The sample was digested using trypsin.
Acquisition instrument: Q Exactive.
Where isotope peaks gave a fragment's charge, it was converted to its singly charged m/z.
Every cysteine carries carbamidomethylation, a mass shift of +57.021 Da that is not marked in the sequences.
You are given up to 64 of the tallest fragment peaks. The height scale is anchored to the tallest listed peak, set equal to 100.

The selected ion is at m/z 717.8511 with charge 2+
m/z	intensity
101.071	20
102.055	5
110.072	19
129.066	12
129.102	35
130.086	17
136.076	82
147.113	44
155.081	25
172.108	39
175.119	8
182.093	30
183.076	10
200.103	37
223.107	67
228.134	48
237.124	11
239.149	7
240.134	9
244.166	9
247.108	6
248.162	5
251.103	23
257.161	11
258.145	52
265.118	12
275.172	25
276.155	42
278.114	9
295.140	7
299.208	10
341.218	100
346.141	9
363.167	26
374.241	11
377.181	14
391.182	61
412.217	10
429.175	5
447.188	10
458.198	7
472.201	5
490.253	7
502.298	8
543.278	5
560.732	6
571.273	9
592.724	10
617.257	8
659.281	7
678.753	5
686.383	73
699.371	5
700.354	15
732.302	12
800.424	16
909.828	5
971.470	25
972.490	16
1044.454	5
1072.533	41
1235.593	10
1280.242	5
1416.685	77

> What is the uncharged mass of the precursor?
Evaluating 2 × (m/z − 1.00728) gives 1433.688 Da.

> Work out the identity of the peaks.
136.076	immonium Y
686.383	y6
258.145	y2-17
228.134	int QV
147.113	y1
1072.533	y10
172.108	a2
200.103	b2
129.102	y1-18
182.093	b2-18
363.167	b3
275.172	y2
101.071	a1
130.086	y1-17
800.424	y7
265.118	int YT
237.124	int YT-28
374.241	y3
257.161	y2-18
447.188	b4-17
412.217	int PSQV
1235.593	y11
183.076	b2-17
346.141	b3-17
502.298	y4
247.108	int YT-18

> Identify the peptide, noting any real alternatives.
QAYTGNNPSQVQK
Estimated probability: 0.99